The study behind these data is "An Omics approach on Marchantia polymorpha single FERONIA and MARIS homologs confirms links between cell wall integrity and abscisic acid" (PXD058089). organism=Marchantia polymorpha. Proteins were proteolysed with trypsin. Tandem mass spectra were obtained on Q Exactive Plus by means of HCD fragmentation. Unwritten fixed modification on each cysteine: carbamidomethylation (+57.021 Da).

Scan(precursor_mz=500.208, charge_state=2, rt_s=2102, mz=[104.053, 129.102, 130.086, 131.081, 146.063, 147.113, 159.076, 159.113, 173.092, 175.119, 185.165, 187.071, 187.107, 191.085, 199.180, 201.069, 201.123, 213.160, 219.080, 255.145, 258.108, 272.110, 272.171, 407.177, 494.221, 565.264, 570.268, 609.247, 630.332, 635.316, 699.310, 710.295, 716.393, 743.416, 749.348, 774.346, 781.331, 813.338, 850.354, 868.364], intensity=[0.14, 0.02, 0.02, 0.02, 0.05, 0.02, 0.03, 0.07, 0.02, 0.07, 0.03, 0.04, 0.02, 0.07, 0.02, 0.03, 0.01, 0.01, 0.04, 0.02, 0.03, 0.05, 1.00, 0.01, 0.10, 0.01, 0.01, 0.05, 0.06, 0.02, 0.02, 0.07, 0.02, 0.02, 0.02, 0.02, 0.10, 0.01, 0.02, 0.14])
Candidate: MSATDGMMR, probability 99%
Modified residues: none
Molecular formula: C37H66N12O14S3
Calculated mass: 998.3984 Da
Bond coverage: 6 of 8
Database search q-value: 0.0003
Species: Marchantia polymorpha
Measured neutral mass: 998.401 Da
Identified fragments: 104.053: Imm-M, 175.119: y1, 191.085: a2, 201.069: b2-H2O, 219.080: b2, 494.221: y4, 609.247: y5, 710.295: y6, 781.331: y7, 850.354: y8-H2O, 868.364: y8